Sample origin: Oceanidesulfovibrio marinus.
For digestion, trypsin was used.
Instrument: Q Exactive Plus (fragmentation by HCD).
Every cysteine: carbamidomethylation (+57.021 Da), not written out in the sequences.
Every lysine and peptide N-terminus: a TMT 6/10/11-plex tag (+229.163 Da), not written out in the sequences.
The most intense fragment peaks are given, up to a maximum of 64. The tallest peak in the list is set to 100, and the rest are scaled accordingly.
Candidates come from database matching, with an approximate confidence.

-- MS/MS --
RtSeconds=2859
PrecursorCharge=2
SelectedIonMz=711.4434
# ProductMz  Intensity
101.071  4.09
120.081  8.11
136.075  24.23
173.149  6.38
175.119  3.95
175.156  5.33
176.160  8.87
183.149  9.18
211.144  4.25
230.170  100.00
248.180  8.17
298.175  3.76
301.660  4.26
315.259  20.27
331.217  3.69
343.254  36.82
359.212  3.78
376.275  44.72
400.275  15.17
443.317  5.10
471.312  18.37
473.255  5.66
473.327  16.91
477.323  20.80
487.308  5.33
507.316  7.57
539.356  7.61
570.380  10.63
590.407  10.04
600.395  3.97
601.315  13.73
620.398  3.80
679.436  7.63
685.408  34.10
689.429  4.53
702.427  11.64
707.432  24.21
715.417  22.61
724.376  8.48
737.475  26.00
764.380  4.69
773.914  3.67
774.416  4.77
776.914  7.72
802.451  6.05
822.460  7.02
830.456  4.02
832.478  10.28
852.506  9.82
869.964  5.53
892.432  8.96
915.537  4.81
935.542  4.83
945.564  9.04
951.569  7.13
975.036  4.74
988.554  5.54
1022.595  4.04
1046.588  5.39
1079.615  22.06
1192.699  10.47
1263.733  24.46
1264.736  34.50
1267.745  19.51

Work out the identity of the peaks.
  120.081 immonium F
  230.170 intact tag
  315.259 a1
  343.254 b1
  376.275 y1
  400.275 b2
  443.317 a3
  471.312 b3
  477.323 y2
  570.380 b4
  590.407 y3
  685.408 b5
  737.475 y4
  832.478 b6
  852.506 y5
  945.564 b7
  951.569 y6

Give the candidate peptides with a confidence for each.
1. LGAVDFITK | near certain, 99%

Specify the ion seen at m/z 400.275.
The peak at m/z 400.275 is the ion b2, which here means the first 2 residues (LG), charge 1+.